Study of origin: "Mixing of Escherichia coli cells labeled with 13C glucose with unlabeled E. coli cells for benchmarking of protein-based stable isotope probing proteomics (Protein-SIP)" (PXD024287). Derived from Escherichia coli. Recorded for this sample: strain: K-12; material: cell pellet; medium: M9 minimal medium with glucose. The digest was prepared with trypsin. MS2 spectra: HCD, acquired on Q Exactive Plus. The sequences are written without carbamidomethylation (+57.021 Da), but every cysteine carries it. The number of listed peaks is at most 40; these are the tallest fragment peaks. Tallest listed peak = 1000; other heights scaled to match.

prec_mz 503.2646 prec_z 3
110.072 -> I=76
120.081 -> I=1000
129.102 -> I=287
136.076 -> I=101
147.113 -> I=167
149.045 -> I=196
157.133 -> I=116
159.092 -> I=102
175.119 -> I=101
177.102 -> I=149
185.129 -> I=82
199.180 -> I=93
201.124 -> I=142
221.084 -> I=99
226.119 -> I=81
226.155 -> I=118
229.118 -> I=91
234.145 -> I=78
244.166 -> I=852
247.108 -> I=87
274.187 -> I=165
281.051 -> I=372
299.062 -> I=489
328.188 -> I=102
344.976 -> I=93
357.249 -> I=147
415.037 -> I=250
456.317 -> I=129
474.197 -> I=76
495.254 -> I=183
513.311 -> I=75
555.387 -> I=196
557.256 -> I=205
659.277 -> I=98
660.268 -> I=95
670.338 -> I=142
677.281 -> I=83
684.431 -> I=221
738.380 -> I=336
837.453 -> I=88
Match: QYEAQGFEVVIPK
Match confidence: 99%
Next best: none
Mods: none
Molecular formula: C70H106N16O21
Theoretical neutral mass: 1506.7718 Da
Precursor error: +0.1 ppm
Bond coverage: 7 of 12
From protein: Thiosulfate-binding protein (cysP, P16700)
Protein's organism: Escherichia coli
Precursor neutral mass: 1506.772 Da
Order not fixed by the main ion series: Q1-G6
Interpreted peaks: 120.081: imm. F, 129.102: y1-H2O, 136.076: imm. Y, 147.113: y1, 201.124: int. EV-CO, 226.155: y2-H2O, 229.118: int. EV, 244.166: y2, 328.188: int. EVV, 357.249: y3, 456.317: y4, 474.197: b4-H2O, 555.387: y5, 659.277: b6-H2O, 660.268: b6-NH3, 677.281: b6, 684.431: y6